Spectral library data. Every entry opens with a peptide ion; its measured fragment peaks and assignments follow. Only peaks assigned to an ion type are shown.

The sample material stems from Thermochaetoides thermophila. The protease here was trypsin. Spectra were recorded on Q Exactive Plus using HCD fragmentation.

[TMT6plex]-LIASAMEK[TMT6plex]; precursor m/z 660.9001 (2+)
230.1697 = 100 whole tag
315.2585 = 32 a1
343.2532 = 87 b1
376.2747 = 66 y1
428.3428 = 11 a2
456.3376 = 55 b2
505.3172 = 21 y2
527.3745 = 37 b3
614.4064 = 22 b4
636.3616 = 24 y3
651.8964 = 14 precursor-H2O++
667.4321 = 6 b5-H2O
685.4450 = 24 b5
707.3960 = 23 y4
794.4266 = 47 y5
816.4852 = 17 b6
865.4645 = 76 y6
945.5264 = 20 b7
978.5484 = 65 y7
Probability correct: 99%

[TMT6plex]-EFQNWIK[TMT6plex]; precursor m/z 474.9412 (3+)
120.0805 = 4 immonium F
159.0912 = 55 immonium W
230.1695 = 11 whole tag
331.2168 = 3 a1
359.2117 = 17 b1
376.2744 = 100 y1
469.2660 = 3 precursor-NH3+++
478.2851 = 6 a2
489.3584 = 68 y2
506.2797 = 27 b2
606.3434 = 7 a3
634.3383 = 38 b3
675.4376 = 9 y3
720.3867 = 12 a4
731.3549 = 4 b4-NH3
748.3809 = 56 b4
789.4809 = 3 y4
906.4662 = 5 a5
934.4606 = 5 b5
Probability correct: 99%

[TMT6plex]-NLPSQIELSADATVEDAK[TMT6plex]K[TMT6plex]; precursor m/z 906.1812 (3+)
230.1697 = 62 whole tag
344.2122 = 64 b1
376.2749 = 34 y1
402.7878 = 67 y3++
429.3010 = 40 a2
457.2964 = 100 b2
460.3022 = 18 y4++
660.3996 = 57 y8++
769.4396 = 67 b5
804.5696 = 29 y3
882.5245 = 36 b6
900.1787 = 34 precursor-H2O+++
900.5108 = 76 precursor-NH3+++
918.0110 = 25 y13++
919.5978 = 21 y4
1011.5656 = 46 b7
1048.6384 = 39 y5
1124.6492 = 18 b8
1130.6235 = 73 y17++
1147.7084 = 21 y6
1248.7550 = 18 y7
1319.7926 = 17 y8
1397.7482 = 17 b11
Probability correct: 99%